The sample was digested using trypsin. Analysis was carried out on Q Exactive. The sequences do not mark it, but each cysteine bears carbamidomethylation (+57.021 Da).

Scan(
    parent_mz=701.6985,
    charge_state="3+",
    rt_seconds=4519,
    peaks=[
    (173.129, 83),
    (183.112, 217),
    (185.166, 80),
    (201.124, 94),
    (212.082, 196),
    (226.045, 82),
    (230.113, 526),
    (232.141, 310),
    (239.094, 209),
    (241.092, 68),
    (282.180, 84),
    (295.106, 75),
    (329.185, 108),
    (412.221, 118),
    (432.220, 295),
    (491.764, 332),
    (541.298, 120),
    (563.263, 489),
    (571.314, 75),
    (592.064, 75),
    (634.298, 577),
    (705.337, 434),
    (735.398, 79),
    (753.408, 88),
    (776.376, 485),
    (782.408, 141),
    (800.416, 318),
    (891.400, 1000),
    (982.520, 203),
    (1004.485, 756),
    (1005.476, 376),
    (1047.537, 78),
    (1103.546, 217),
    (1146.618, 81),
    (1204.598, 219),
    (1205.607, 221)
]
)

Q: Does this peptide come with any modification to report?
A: Nope.

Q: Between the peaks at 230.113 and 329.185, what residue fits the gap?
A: Here the gap is 99.072, a match for valine (V) with its residue mass of 99.068.

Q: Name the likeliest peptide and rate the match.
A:
#1 TQVTVDGVVTVIDAAAMAEGR, 99%

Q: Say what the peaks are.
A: 232.141: y2 | 432.220: y4 | 563.263: y5 | 634.298: y6 | 705.337: y7 | 776.376: y8 | 891.400: y9 | 1004.485: y10 | 1103.546: y11 | 1204.598: y12 | 230.113: b2 | 329.185: b3 | 800.416: b8 | 412.221: b4-18 | 782.408: b8-18 | 982.520: b10-18 | 173.129: int(VT-28) | 183.112: int(VT-18) | 201.124: int(VT) | 1205.607: y12 isotope

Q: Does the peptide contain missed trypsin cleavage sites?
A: None were missed.